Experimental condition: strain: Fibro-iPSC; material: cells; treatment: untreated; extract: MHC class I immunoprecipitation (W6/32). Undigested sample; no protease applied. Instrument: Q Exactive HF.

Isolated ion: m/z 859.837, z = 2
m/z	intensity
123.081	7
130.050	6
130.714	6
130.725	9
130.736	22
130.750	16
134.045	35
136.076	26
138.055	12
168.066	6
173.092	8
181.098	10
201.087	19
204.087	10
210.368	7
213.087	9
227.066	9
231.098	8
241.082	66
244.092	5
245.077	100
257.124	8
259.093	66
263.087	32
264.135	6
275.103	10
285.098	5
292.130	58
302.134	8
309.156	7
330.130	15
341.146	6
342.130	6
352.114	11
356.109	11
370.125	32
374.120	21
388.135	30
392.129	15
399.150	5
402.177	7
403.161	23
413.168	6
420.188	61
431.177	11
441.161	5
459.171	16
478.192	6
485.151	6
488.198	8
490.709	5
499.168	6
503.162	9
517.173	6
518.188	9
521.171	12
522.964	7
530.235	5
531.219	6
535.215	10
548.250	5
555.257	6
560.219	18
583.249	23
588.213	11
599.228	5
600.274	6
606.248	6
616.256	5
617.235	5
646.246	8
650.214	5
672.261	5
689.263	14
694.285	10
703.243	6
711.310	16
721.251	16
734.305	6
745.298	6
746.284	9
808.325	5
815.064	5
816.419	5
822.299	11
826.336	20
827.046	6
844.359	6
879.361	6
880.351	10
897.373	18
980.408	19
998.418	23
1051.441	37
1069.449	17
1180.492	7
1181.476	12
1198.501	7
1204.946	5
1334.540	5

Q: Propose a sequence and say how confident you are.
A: YQQYQDATAEEEED
Confidence in the match: 99%

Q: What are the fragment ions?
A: 134.05 y1 | 136.08 imm(Y) | 173.09 internal AT | 201.09 internal AE | 231.10 internal EE-CO | 241.08 internal EE-H2O | 244.09 internal QD | 245.08 y2-H2O | 257.12 internal QQ | 259.09 internal EE | 263.09 y2 | 264.14 a2 | 275.10 b2-NH3 | 292.13 b2 | 302.13 internal TAE | 330.13 internal AEE | 370.13 internal EEE-H2O | 374.12 y3-H2O | 388.14 internal EEE | 392.13 y3 | 402.18 b3-H2O | 403.16 b3-NH3 | 420.19 b3 | 431.18 internal TAEE | 459.17 internal AEEE | 478.19 internal YQDA | 503.16 y4-H2O | 517.17 internal EEEE | 521.17 y4 | 535.22 internal QYQD | 548.25 internal QQYQ | 555.26 a4 | 583.25 b4 | 650.21 y5 | 694.29 b5-NH3 | 703.24 y6-H2O | 711.31 b5 | 721.25 y6 | 808.33 b6-H2O | 822.30 y7 | 826.34 b6 | 879.36 b7-H2O | 880.35 b7-NH3 | 897.37 b7 | 980.41 b8-H2O | 998.42 b8 | 1051.44 b9-H2O | 1069.45 b9 | 1180.49 b10-H2O | 1181.48 b10-NH3 | 1198.50 b10

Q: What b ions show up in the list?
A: b2, b3, b4, b5, b6, b7, b8, b9 and b10.

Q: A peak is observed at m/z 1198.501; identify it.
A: The peak at m/z 1198.501 belongs to b10, i.e. the first 10 residues (YQQYQDATAE), charge 1+.